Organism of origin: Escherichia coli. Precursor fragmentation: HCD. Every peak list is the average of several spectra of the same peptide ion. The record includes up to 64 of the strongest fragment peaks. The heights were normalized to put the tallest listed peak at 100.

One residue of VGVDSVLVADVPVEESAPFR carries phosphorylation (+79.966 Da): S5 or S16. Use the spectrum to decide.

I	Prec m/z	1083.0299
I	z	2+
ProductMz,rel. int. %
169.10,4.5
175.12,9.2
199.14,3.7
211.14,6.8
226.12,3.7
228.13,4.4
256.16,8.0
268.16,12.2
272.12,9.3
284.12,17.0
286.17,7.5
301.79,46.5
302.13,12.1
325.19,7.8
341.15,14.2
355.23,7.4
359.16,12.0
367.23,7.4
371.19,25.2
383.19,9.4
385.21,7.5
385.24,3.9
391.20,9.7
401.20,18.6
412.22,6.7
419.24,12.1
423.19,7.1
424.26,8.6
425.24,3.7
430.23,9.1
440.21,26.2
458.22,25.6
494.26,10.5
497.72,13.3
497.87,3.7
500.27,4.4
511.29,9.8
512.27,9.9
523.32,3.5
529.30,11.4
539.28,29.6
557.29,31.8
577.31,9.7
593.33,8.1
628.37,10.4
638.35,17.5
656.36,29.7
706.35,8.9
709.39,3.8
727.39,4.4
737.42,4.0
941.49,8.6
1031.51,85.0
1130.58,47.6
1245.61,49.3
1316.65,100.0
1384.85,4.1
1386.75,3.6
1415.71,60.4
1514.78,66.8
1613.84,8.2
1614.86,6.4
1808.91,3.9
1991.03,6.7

The modified site is S5, giving VGVDS[+79.9663]VLVADVPVEESAPFR. The assignment to S5 agrees with y9 at 1031.51, y12 at 1316.65 and y13 at 1415.71, while the assignment to S16 does not.

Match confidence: confident, 99%
What each peak is:
- y12, 1316.65
- y9, 1031.51
- y13, 1415.71
- y11, 1245.61
- y10, 1130.58
- b6-H3PO4, 539.28
- b5-H3PO4, 440.21
- b4, 371.19
- y3, 419.24
- y5, 577.31
- internal ADVP, 383.19
- internal GVD, 272.12
- y1, 175.12
- y6, 706.35
- b3, 256.16
- internal VADV, 385.21
- internal AP, 169.10
- internal VPVE, 425.24